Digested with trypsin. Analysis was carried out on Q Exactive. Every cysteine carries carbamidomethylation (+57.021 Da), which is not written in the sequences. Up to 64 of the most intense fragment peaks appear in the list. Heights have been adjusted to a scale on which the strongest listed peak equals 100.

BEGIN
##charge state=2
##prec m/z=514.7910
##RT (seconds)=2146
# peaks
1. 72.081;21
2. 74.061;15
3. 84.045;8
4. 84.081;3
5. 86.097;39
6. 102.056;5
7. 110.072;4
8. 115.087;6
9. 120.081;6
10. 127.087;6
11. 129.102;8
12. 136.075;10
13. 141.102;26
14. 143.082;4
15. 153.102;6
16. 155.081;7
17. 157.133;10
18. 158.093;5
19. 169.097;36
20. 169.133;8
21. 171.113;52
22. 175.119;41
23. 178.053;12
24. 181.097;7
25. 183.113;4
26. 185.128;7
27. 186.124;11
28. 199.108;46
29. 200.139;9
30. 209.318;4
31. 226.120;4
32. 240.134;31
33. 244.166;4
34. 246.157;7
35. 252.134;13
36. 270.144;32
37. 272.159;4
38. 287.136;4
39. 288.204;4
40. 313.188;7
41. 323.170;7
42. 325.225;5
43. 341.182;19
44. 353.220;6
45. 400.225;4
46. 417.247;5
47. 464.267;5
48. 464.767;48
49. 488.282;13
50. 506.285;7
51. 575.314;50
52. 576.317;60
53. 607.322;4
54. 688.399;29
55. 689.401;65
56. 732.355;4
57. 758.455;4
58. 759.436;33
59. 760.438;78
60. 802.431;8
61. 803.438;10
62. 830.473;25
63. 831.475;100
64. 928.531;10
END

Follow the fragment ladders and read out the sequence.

For the precursor at m/z 514.7910 in charge state 2+, the neutral mass is 1027.567 Da.

From the C-terminus, the y series, with water plus one proton (19.018) as its origin:
y1 175.119: +156.101 = R
y3 417.247: +242.128 = a gap that may be E + L/I, or K + N (this step gives no order)
y4 488.282: +71.035 = A
y5 575.314: +87.032 = S
y6 688.399: +113.085 = L/I
y7 759.436: +71.037 = A
y8 830.473: +71.037 = A
The whole peptide (MH+) lies 198.10 above the last y ion, matching a gap that may be P + T (this step gives no order)

b ladder, read from the N-terminal end, beginning with a proton (1.007):
b2 199.108: +198.101 = a gap that may be P + T (this step gives no order)
b3 270.144: +71.036 = A
b4 341.182: +71.038 = A

From these steps alone: {198.101}AALSA{242.128}R. Leu and Ile weigh the same, so both are written L.

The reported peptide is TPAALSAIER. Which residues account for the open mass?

198.101: TP, 198.100 by calculation
242.128: IE, 242.127 by calculation
Peptide mass: 1027.566 Da (calculated).

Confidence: secure, 99%
Fragment annotation:
mz,ion
74.061,a1
84.045,imm(E-H2O)
86.097,imm(L/I)
102.056,imm(E)
158.093,y1-NH3
171.113,a2
175.119,y1
181.097,b2-H2O
199.108,b2
240.134,int(PAA)
252.134,b3-H2O
270.144,b3
272.159,int(ALS)
287.136,y2-NH3
313.188,a4
323.170,b4-H2O
341.182,b4
353.220,int(PAAL)
417.247,y3
464.267,y9++
488.282,y4
575.314,y5
688.399,y6
759.436,y7
830.473,y8